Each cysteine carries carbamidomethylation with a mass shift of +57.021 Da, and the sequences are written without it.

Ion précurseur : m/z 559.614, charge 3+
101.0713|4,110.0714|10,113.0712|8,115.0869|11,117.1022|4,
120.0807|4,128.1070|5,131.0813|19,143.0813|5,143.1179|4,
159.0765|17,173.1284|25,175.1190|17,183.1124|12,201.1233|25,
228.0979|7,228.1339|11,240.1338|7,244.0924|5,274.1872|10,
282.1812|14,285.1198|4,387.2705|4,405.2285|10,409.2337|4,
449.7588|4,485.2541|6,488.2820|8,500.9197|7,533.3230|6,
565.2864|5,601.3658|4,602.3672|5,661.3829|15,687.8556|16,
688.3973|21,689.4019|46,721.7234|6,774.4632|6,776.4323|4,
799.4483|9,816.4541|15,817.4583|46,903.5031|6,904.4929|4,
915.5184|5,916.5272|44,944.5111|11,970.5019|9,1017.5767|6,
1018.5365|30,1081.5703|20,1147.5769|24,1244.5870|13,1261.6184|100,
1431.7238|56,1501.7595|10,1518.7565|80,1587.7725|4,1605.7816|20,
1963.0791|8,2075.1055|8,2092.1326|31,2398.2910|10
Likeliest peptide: ASSGLNEDEIQKMVR
Conf.: high, 99%
Elemental formula: C68H117N21O26S
Share of listed intensity explained: 50%
Backbone bonds with an ion: 14 of 14
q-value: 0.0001
Taxon: Escherichia coli
Measured neutral mass: 1675.820 Da
Stretches of unproven order: none
Explained peaks:
101.0713|4 (immonium Q),110.0714|10 (none),113.0712|8 (none),115.0869|11 (none),117.1022|4 (none),
120.0807|4 (none),128.1070|5 (none),131.0813|19 (a2),143.0813|5 (none),143.1179|4 (none),
159.0765|17 (b2),173.1284|25 (none),175.1190|17 (y1),183.1124|12 (none),201.1233|25 (none),
228.0979|7 (b3-H2O),228.1339|11 (int(LN)),240.1338|7 (none),244.0924|5 (int(NE)),274.1872|10 (y2),
282.1812|14 (none),285.1198|4 (b4-H2O),387.2705|4 (none),405.2285|10 (y3),409.2337|4 (none),
449.7588|4 (none),485.2541|6 (none),488.2820|8 (none),500.9197|7 (none),533.3230|6 (y4),
565.2864|5 (y9-H2O 2+),601.3658|4 (none),602.3672|5 (none),661.3829|15 (y5),687.8556|16 (y11 2+),
688.3973|21 (none),689.4019|46 (none),721.7234|6 (none),774.4632|6 (y6),776.4323|4 (none),
799.4483|9 (none),816.4541|15 (none),817.4583|46 (none),903.5031|6 (y7),904.4929|4 (none),
915.5184|5 (none),916.5272|44 (none),944.5111|11 (none),970.5019|9 (none),1017.5767|6 (none),
1018.5365|30 (y8),1081.5703|20 (none),1147.5769|24 (y9),1244.5870|13 (y10-NH3),1261.6184|100 (y10),
1431.7238|56 (y12),1501.7595|10 (none),1518.7565|80 (y13),1587.7725|4 (y14-H2O),1605.7816|20 (y14),
1963.0791|8 (none),2075.1055|8 (none),2092.1326|31 (none),2398.2910|10 (none)

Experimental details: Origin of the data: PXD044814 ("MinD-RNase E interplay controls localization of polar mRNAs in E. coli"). The material is from Escherichia coli. Sample details: strain: chi1488 (minicell-producing); material: minicells (cell poles); extract: anti-GFP pull-down of MS2-GFP-bound RNA, on-bead tryptic digest. Protease used: trypsin. Measurements were performed with Q Exactive Plus as the instrument. The peak lists were processed by MaxQuant, which moves fragments of known charge to their 1+ m/z.